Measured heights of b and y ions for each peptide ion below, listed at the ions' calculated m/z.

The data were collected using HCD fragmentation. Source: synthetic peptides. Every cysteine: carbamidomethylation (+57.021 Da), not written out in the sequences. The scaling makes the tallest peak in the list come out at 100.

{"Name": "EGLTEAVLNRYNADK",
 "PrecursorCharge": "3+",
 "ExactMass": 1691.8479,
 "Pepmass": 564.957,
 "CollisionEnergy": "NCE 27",
 "productMz": [147.113,187.071,262.140,300.155,333.177,383.696,401.203,440.717,447.220,497.259,546.793,582.312,610.283,646.833,697.357,753.899,773.878,782.410,880.427,993.511,1092.580,1163.617],
 "rel_int": [5,7,3,3,2,1,1,6,2,26,30,100,1,77,80,9,1,7,2,3,1,1],
 "label": ["y(1)","b(2)","y(2)","b(3)","y(3)","y(6)^2","b(4)","y(7)^2","y(4)","y(8)^2","y(9)^2","y(10)^2","y(5)","y(11)^2","y(12)^2","y(13)^2","b(14)^2","y(14)^2","y(7)","y(8)","y(9)","y(10)"]}

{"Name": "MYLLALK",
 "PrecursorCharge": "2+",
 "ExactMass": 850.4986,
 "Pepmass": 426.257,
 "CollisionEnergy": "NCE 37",
 "productMz": [147.113,260.197,295.111,331.234,408.195,444.318,557.402,720.465],
 "rel_int": [100,75,29,55,14,42,29,22],
 "label": ["y(1)","y(2)","b(2)","y(3)","b(3)","y(4)","y(5)","y(6)"]}

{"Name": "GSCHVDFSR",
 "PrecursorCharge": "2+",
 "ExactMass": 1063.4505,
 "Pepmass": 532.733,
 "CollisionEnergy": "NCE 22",
 "productMz": [305.091,380.690,409.219,442.150,460.706,504.222,524.246,541.219,623.315,656.246,760.374],
 "rel_int": [4,20,29,13,43,11,100,24,35,28,26],
 "label": ["b(3)","y(6)^2","y(3)","b(4)","y(7)^2","y(8)^2","y(4)","b(5)","y(5)","b(6)","y(6)"]}

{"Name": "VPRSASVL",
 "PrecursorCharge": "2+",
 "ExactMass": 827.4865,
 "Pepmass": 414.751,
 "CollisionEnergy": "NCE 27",
 "productMz": [132.102,197.128,231.170,299.669,349.203,353.230,365.216,440.262,511.299,598.331,632.373,697.399,729.425],
 "rel_int": [63,1,8,7,1,2,4,1,5,98,4,100,25],
 "label": ["y(1)","b(2)","y(2)","b(6)^2","b(7)^2","b(3)","y(7)^2","b(4)","b(5)","b(6)","y(6)","b(7)","y(7)"]}

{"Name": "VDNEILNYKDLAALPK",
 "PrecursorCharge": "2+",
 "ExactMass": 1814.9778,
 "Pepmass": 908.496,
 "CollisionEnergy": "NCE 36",
 "productMz": [147.113,215.103,244.166,329.146,357.250,428.287,458.188,571.272,623.364,684.356,727.435,730.375,798.399,855.530,961.463,1018.593,1132.636,1204.584,1245.720,1317.668,1388.706],
 "rel_int": [22,9,100,19,9,5,37,11,1,2,5,2,2,4,4,2,7,5,8,1,2],
 "label": ["y(1)","b(2)","y(2)","b(3)","y(3)","y(4)","b(4)","b(5)","y(11)^2","b(6)","y(7)","b(13)^2","b(7)","y(8)","b(8)","y(9)","y(10)","b(10)","y(11)","b(11)","b(12)"]}

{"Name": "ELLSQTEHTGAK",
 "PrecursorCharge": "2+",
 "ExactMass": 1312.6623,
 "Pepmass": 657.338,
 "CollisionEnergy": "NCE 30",
 "productMz": [147.113,218.150,243.134,275.171,356.218,376.219,436.217,443.250,479.733,513.278,536.275,592.817,642.321,743.368,871.427,958.459,1071.543,1167.564],
 "rel_int": [18,6,90,14,18,16,9,4,43,19,80,18,21,51,27,100,39,6],
 "label": ["y(1)","y(2)","b(2)","y(3)","b(3)","y(4)","y(8)^2","b(4)","y(9)^2","y(5)","y(10)^2","y(11)^2","y(6)","y(7)","y(8)","y(9)","y(10)","b(11)"]}

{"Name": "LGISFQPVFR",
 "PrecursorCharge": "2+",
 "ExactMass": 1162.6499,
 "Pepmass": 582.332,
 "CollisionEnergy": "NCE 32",
 "productMz": [171.113,175.119,284.197,322.187,323.687,371.229,421.256,440.737,518.309,646.356,646.367,793.436,880.468,993.552,1050.573],
 "rel_int": [12,8,6,6,1,5,1,1,82,31,31,43,100,6,22],
 "label": ["b(2)","y(1)","b(3)","y(2)","y(5)^2","b(4)","y(3)","y(7)^2","y(4)","b(6)","y(5)","y(6)","y(7)","y(8)","y(9)"]}

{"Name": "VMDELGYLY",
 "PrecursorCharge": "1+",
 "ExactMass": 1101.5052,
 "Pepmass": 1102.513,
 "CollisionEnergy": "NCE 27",
 "productMz": [182.081,231.116,295.165,346.143,458.229,475.186,515.250,588.270,628.334,645.291,757.377,808.355,921.439],
 "rel_int": [3,14,24,42,6,75,6,41,14,63,2,100,31],
 "label": ["y(1)","b(2)","y(2)","b(3)","y(3)","b(4)","y(4)","b(5)","y(5)","b(6)","y(6)","b(7)","b(8)"]}

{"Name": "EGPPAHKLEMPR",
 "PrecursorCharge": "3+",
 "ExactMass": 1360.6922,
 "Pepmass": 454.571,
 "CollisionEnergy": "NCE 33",
 "productMz": [175.119,187.071,272.172,284.124,323.173,387.221,403.212,455.750,491.269,532.255,539.795,588.321,616.832,645.339,773.434,910.493,981.530,1078.583],
 "rel_int": [32,4,19,1,3,14,28,64,28,41,100,27,8,54,37,6,3,4],
 "label": ["y(1)","b(2)","y(2)","b(3)","y(5)^2","y(6)^2","y(3)","y(7)^2","y(8)^2","y(4)","y(9)^2","y(10)^2","y(11)^2","y(5)","y(6)","y(7)","y(8)","y(9)"]}

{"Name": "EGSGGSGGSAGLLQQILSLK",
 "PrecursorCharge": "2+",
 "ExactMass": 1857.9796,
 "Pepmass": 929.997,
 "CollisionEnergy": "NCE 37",
 "productMz": [147.113,187.071,260.197,274.103,331.125,347.229,388.146,460.313,475.178,532.200,573.397,589.221,676.253,701.456,747.290,793.449,804.312,829.514,917.396,942.598,1030.480,1055.682,1112.704,1158.539,1183.741,1270.773,1286.597,1327.794,1384.816,1471.848,1528.869,1585.891],
 "rel_int": [53,19,38,6,6,100,5,89,2,2,49,1,3,32,2,4,3,31,6,38,3,12,37,1,18,11,2,8,12,4,2,2],
 "label": ["y(1)","b(2)","y(2)","b(3)","b(4)","y(3)","b(5)","y(4)","b(6)","b(7)","y(5)","b(8)","b(9)","y(6)","b(10)","y(17)^2","b(11)","y(7)","b(12)","y(8)","b(13)","y(9)","y(10)","b(14)","y(11)","y(12)","b(15)","y(13)","y(14)","y(15)","y(16)","y(17)"]}

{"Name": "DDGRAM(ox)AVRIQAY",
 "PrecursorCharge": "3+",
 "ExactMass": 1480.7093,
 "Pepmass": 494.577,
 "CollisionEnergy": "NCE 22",
 "productMz": [182.081,222.596,231.061,253.118,258.114,331.632,367.150,381.177,416.685,444.184,484.255,515.221,519.774,551.277,615.306,626.335,650.362,650.825,662.256,683.848,733.293,749.430,820.468],
 "rel_int": [40,1,9,15,1,3,2,1,1,1,1,1,1,4,45,36,4,100,1,5,1,1,3],
 "label": ["y(1)","b(4)^2","b(2)","y(2)","b(5)^2","b(6)^2","b(7)^2","y(3)","b(8)^2","b(4)","y(8)^2","b(5)","y(9)^2","b(10)^2","b(11)^2","y(11)^2","y(5)","b(12)^2","b(6)","y(12)^2","b(7)","y(6)","y(7)"]}

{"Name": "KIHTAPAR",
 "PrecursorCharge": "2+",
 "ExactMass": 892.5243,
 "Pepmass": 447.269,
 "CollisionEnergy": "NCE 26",
 "productMz": [175.119,242.186,326.680,343.209,379.245,383.222,414.246,515.294,652.353,765.437],
 "rel_int": [16,4,100,4,11,12,12,43,41,9],
 "label": ["y(1)","b(2)","y(6)^2","y(3)","b(3)","y(7)^2","y(4)","y(5)","y(6)","y(7)"]}

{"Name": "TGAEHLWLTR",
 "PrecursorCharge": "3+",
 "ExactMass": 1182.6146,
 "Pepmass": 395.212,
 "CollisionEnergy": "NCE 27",
 "productMz": [159.076,175.119,230.114,248.611,276.167,288.169,305.153,344.711,359.156,389.251,398.193,413.240,477.761,496.215,513.280,541.791,575.330,609.299,688.414,795.378,825.473,908.462,954.516],
 "rel_int": [12,8,1,2,10,1,1,1,1,23,1,41,10,5,23,100,59,2,36,1,10,1,2],
 "label": ["b(2)","y(1)","b(3)","b(5)^2","y(2)","y(4)^2","b(6)^2","y(5)^2","b(4)","y(3)","b(7)^2","y(6)^2","y(7)^2","b(5)","y(8)^2","y(9)^2","y(4)","b(6)","y(5)","b(7)","y(6)","b(8)","y(7)"]}